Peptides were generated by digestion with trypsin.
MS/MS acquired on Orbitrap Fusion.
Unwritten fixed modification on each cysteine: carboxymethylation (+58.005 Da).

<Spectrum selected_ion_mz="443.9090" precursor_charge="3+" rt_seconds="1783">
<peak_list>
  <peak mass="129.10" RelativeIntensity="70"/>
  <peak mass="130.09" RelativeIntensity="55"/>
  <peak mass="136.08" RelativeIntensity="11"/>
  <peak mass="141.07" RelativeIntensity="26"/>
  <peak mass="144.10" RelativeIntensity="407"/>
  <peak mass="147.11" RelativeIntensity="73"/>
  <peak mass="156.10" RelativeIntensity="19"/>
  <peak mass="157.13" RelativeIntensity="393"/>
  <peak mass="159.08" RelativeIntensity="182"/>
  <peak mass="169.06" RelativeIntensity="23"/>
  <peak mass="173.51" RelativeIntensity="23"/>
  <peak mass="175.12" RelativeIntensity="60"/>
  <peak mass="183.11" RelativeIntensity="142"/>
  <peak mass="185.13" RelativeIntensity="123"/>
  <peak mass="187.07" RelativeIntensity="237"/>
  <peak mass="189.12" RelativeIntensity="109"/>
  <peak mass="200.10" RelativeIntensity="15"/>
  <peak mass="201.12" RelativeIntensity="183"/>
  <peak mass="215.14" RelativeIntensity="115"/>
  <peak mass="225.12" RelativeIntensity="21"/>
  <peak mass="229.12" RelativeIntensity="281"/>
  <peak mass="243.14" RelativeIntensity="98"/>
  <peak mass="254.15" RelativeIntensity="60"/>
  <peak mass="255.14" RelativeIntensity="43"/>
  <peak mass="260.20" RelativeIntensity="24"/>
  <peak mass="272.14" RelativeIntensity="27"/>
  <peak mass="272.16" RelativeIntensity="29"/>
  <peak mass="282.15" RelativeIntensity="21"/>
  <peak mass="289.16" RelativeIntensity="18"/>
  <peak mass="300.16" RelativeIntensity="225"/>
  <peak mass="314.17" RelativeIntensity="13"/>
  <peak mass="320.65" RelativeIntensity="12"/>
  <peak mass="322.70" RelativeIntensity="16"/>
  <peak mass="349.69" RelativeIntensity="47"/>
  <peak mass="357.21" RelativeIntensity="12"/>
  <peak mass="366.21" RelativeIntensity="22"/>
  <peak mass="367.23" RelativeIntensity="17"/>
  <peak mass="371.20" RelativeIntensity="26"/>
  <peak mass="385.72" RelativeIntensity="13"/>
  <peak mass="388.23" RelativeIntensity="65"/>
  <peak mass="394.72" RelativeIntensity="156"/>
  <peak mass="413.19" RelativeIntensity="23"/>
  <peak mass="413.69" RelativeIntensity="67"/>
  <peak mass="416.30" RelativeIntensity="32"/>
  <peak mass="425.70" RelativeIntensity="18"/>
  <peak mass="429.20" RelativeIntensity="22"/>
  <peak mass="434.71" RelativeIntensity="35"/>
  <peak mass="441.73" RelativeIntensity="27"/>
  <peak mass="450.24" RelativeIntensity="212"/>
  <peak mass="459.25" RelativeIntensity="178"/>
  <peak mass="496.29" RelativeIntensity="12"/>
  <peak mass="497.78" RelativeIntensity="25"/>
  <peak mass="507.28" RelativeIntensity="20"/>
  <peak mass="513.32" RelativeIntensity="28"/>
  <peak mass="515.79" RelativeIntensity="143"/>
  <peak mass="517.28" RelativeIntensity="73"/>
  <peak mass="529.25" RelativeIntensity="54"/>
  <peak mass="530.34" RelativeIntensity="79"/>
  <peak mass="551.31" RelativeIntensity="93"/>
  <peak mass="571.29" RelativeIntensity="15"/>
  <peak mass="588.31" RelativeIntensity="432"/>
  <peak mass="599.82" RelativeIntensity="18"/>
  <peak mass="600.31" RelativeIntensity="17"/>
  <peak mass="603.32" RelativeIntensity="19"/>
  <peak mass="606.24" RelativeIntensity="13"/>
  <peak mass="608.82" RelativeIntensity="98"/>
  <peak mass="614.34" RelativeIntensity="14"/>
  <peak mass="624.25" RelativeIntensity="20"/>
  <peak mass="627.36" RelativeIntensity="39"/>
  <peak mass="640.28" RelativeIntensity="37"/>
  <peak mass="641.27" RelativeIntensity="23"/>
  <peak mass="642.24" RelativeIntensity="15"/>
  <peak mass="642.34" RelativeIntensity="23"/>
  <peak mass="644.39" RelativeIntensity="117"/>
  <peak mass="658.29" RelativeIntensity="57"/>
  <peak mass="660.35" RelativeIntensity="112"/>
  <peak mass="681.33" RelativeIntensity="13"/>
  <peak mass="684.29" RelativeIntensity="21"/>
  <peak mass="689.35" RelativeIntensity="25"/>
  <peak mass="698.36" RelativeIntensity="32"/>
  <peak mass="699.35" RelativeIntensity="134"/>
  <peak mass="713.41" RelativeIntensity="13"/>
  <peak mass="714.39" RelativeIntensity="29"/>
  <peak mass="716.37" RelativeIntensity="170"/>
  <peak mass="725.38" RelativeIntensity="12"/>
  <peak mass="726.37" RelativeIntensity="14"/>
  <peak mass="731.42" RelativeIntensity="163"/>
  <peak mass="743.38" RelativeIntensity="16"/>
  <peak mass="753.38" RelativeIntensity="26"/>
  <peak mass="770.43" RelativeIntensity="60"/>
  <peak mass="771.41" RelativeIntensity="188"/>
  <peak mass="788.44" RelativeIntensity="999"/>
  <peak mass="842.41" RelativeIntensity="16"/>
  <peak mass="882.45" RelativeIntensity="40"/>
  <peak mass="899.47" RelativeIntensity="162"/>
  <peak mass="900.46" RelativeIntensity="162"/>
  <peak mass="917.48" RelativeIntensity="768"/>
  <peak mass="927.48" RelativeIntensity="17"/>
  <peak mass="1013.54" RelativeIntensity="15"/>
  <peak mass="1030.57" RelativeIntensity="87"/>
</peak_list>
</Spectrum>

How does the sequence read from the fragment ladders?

Charge 3+ and m/z 443.9090 put the neutral mass of the precursor at 1328.705 Da.

y ladder from the C-terminus, baseline water + proton = 19.018:
y1 147.11: +128.09 = K
y2 260.20: +113.09 = L/I
y3 416.30: +156.10 = R
y4 530.34: +114.04 = N
y5 644.39: +114.05 = N
y6 731.42: +87.03 = S
y7 788.44: +57.02 = G
y8 917.48: +129.04 = E
y9 1030.57: +113.09 = L/I
Gap from the last y ion to MH+: 299.14 = residues left unassigned

b-ion series, N-terminus onward, starting at 1.007 (a proton):
b2 229.12: +228.11 = a gap that fits D + L/I, or E + V, or M + P (order open)
b3 300.16: +71.04 = A

These steps get as far as {228.11}ALEGSNNRLK, leaving the gaps open. L is written for L/I.

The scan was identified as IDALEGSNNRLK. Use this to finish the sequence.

228.11 = ID (calculated 228.111)
The peptide's calculated mass is 1328.705 Da.

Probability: 99%
Peak identities: 129.10 is y1-H2O; 130.09 is y1-NH3; 147.11 is y1; 157.13 is AL-CO internal; 159.08 is DA-CO internal; 185.13 is AL internal; 187.07 is DA internal; 201.12 is a2; 215.14 is LE-CO internal; 225.12 is LE-H2O internal; 229.12 is b2; 243.14 is LE internal; 260.20 is y2; 272.16 is a3; 282.15 is b3-H2O; 300.16 is b3; 314.17 is ALE internal; 322.70 is y5^2+; 357.21 is y6-H2O^2+; 366.21 is y6^2+; 385.72 is y7-H2O^2+; 394.72 is y7^2+; 416.30 is y3; 429.20 is DALE internal; 450.24 is y8-H2O^2+; 459.25 is y8^2+; 507.28 is y9-NH3^2+; 513.32 is y4-NH3; 515.79 is y9^2+; 530.34 is y4; 551.31 is y10^2+; 599.82 is y11-H2O^2+; 600.31 is y11-NH3^2+; 608.82 is y11^2+; 627.36 is y5-NH3; 644.39 is y5; 713.41 is y6-H2O; 714.39 is y6-NH3; 731.42 is y6; 770.43 is y7-H2O; 788.44 is y7; 899.47 is y8-H2O; 900.46 is y8-NH3; 917.48 is y8; 1013.54 is y9-NH3; 1030.57 is y9